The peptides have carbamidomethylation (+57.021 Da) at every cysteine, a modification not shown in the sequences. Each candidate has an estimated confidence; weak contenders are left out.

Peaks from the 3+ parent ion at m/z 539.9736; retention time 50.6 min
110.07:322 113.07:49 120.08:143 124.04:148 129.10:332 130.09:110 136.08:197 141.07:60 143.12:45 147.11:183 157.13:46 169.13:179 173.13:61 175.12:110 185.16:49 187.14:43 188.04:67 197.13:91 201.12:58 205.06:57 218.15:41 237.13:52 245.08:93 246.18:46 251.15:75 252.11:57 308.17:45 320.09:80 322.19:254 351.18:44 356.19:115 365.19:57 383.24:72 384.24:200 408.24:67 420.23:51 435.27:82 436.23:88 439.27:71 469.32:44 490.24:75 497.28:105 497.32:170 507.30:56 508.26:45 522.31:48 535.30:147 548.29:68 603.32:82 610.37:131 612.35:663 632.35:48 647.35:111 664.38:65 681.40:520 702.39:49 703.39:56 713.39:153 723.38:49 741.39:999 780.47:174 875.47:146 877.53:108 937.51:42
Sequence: RNLIDEPVAINHVK
Confidence: confident
Elemental formula: C71H120N22O21; Theoretical neutral mass: 1616.8998 Da; Error: -0.5 ppm; Bonds covered: 11 of 13; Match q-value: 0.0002; Measured neutral mass: 1616.899 Da; Order taken from the database: R1-L3
Fragment matches: 110.07 [immonium H] | 129.10 [y1-H2O] | 130.09 [y1-NH3] | 147.11 [y1] | 169.13 [int. PV-CO] | 197.13 [int. PV] | 237.13 [int. HV] | 245.08 [int. DE] | 246.18 [y2] | 252.11 [int. NH] | 351.18 [int. NHV] | 365.19 [int. INH] | 383.24 [y3] | 384.24 [b3] | 436.23 [int. AINH] | 439.27 [y8++] | 469.32 [a4] | 497.28 [y4] | 497.32 [b4] | 610.37 [y5] | 612.35 [b5] | 632.35 [int. PVAINH] | 664.38 [y6-NH3] | 681.40 [y6] | 713.39 [a6] | 723.38 [b6-H2O] | 741.39 [b6] | 780.47 [y7] | 877.53 [y8] | 937.51 [b8]

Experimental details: Protease: trypsin. The peptide ions were fragmented by HCD; the mass spectrometer was Orbitrap Exploris 480.